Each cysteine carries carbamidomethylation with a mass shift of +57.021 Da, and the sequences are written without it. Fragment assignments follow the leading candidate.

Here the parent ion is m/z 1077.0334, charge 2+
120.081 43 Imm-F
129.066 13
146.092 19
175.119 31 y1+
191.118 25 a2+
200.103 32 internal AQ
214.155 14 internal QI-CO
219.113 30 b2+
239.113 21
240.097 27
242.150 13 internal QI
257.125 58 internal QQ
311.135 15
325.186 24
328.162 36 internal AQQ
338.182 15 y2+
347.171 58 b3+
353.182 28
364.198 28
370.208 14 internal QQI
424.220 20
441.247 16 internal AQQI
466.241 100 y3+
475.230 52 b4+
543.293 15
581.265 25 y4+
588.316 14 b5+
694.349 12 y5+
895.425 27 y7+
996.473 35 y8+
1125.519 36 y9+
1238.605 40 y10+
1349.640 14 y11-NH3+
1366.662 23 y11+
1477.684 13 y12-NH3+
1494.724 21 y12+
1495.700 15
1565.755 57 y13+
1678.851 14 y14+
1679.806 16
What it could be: {"FAQQIAQQLETSNLDQYR": "99%"}
Modifications: none; Calculated monoisotopic mass: 2152.0549 Da; Matched intensity: 78%; Backbone bonds with an ion: 15 of 17; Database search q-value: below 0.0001; Source protein: ATP-dependent RNA helicase DeaD (deaD, B4F2C5); Residues: 393-410; Species: Proteus mirabilis; Residues the ladder does not order: F1-A2, S12-N13

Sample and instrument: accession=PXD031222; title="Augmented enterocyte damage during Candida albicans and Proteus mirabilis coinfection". Species listed for the study: Candida albicans and Proteus mirabilis HI4320. Digestion protease: trypsin. Recorded on Q Exactive HF.